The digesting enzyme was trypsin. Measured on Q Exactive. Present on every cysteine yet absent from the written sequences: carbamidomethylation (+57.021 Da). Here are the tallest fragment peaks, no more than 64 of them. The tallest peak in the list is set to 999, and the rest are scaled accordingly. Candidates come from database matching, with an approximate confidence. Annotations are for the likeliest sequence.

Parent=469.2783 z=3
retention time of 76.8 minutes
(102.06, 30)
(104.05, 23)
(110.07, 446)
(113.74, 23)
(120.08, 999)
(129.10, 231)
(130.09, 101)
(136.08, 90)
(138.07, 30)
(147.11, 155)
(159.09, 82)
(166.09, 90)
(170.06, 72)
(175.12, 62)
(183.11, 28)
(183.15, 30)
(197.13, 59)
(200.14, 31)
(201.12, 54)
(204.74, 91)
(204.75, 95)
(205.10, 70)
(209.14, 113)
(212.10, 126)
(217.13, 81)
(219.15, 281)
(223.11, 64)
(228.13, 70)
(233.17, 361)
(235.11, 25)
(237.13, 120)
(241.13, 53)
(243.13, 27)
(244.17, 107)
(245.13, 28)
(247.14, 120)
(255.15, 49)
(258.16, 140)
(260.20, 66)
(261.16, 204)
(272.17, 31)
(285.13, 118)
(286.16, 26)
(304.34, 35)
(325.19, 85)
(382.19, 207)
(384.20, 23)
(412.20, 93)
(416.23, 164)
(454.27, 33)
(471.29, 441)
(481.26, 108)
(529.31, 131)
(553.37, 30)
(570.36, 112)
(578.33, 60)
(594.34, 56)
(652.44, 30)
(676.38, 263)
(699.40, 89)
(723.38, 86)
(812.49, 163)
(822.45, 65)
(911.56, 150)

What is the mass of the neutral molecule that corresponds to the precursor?
1404.813 Da, from (m/z − 1.00728) × 3.

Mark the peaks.
imm(F) 120.08, imm(H) 110.07, y4 471.29, y1-H2O 129.10, internal-PFH 382.19, y7 812.49, y1 147.11, y8 911.56, y5 570.36, internal-PFHV 481.26, y1-NH3 130.09, y6 699.40, internal-PFHVLE 723.38, internal-PNL 325.19, y2 260.20, b5 594.34, y4-NH3 454.27, a2 183.15, imm(E) 102.06, internal-FHV 384.20

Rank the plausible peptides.
IPFHVLEVPNLK - 99%

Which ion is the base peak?
m/z 120.08 is labelled imm(F), which refers to the immonium ion of phenylalanine.

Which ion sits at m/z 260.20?
The ion at m/z 260.20 is y2, corresponding to the last 2 residues (LK), charge 1+.